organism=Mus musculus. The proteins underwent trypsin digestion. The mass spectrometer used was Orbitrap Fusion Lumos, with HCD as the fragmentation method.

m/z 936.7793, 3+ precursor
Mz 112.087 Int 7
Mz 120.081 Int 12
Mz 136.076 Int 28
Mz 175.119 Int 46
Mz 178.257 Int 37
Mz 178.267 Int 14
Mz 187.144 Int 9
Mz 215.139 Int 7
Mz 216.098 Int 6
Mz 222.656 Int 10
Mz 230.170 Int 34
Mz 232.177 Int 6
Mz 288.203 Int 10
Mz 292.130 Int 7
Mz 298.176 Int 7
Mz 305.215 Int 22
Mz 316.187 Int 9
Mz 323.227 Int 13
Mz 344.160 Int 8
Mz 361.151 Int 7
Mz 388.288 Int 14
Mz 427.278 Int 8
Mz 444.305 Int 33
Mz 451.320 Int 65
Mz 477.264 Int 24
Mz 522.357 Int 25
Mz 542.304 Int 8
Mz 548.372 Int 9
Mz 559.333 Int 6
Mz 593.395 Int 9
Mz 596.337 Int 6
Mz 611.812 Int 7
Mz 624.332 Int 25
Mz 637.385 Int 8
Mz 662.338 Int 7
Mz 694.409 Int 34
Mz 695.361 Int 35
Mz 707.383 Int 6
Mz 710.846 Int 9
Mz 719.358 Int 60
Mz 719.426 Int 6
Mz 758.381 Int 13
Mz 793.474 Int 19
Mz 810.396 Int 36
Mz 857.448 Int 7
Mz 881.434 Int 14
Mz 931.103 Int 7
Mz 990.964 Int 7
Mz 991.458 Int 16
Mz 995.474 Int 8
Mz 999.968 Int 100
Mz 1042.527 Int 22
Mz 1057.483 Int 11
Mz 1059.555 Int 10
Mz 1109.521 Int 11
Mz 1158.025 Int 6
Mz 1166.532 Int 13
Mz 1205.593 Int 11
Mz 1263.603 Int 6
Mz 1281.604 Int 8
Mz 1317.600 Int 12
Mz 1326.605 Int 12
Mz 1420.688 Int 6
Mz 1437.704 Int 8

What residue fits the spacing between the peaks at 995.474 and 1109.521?
That is a gap of 114.047, so it matches asparagine (N) (residue mass 114.043).

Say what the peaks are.
175.119 [y1] | 444.305 [y3] | 222.656 [y3 2+] | 559.333 [y4] | 1059.555 [y9] | 611.812 [y10 2+] | 662.338 [y11 2+] | 1437.704 [y12] | 719.358 [y12 2+] | 999.968 [y17 2+] | 1057.483 [y18 2+] | 1166.532 [y20 2+] | 477.264 [b2] | 624.332 [b3] | 810.396 [b5] | 881.434 [b6] | 995.474 [b7] | 1109.521 [b8] | 1317.600 [b21 2+] | 427.278 [y3-NH3] | 542.304 [y4-NH3] | 758.381 [y6-NH3] | 857.448 [y7-NH3] | 1042.527 [y9-NH3] | 1205.593 [y10-NH3] | 1420.688 [y12-NH3] | 710.846 [y12-NH3 2+] | 990.964 [y17-H2O 2+] | 991.458 [y17-NH3 2+] | 1158.025 [y20-NH3 2+] | 596.337 [a3] | 931.103 [precursor-NH3 3+] | 216.098 [int(NT)] | 112.087 [immonium R-NH3] | 120.081 [immonium F] | 136.076 [immonium Y] | 305.215 [tag ion]

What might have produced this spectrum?
- [TMTpro]-GDFAN[Deamidated]ANNFDNTYGQVSEDLRR, 99%

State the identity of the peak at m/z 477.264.
The m/z 477.264 peak is b2, meaning the first 2 residues (GD), charge 1+.

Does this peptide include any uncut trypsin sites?
1, after R21.

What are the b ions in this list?
b2, b3, b5, b6, b7, b8 and b21.